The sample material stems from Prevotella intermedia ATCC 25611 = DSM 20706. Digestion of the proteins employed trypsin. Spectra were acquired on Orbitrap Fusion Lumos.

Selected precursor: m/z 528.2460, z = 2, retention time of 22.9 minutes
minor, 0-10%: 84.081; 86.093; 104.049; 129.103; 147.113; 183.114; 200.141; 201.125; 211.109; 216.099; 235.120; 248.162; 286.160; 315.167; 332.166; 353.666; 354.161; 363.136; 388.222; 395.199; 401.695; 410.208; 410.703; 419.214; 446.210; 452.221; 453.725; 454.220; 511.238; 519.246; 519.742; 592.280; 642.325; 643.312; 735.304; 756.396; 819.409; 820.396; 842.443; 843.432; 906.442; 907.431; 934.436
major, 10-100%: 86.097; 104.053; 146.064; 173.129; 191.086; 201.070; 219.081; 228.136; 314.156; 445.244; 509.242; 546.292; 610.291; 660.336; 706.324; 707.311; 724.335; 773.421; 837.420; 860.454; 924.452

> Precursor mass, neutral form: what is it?
In daltons, 1054.477, from (m/z − 1.00728) × 2.

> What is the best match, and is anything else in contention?
MSINTGGM(+15.99)TK
How sure: firm

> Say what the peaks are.
84.081 is K-NH3 immonium; 86.097 is L/I immonium; 104.053 is M immonium; 129.103 is y(1)-H2O; 147.113 is y(1); 173.129 is int. SI-CO; 183.114 is int. SI-H2O; 191.086 is a(2); 200.141 is int. IN-CO; 201.070 is b(2)-H2O; 201.125 is int. SI; 216.099 is int. NT; 219.081 is b(2); 228.136 is int. IN; 248.162 is y(2); 314.156 is b(3)-H2O; 315.167 is int. SIN; 332.166 is b(3); 353.666 is y(7)-H2O++; 354.161 is y(7)-NH3++; 363.136 is int. TGGM(+15.99); 388.222 is y(4)-CH4SO; 395.199 is y(3); 410.208 is y(8)-H2O++; 410.703 is y(8)-NH3++; 419.214 is y(8)++; 445.244 is y(5)-CH4SO; 446.210 is b(4); 452.221 is y(4); 453.725 is y(9)-H2O++; 454.220 is y(9)-NH3++; 509.242 is y(5); 519.246 is parent-H2O++; 519.742 is parent-NH3++; 546.292 is y(6)-CH4SO; 592.280 is y(6)-H2O; 610.291 is y(6); 660.336 is y(7)-CH4SO; 706.324 is y(7)-H2O; 707.311 is y(7)-NH3; 724.335 is y(7); 773.421 is y(8)-CH4SO; 819.409 is y(8)-H2O; 820.396 is y(8)-NH3; 837.420 is y(8); 860.454 is y(9)-CH4SO; 906.442 is y(9)-H2O; 907.431 is y(9)-NH3; 924.452 is y(9)

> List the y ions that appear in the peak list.
y1, y2, y3, y4, y5, y6, y7, y8 and y9.

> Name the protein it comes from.
TonB-dependent receptor (CUB97_05150, A0A2M8M922), residues 705 to 714; it is shared, with other genes numbering 4.

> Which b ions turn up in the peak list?
b2, b3 and b4.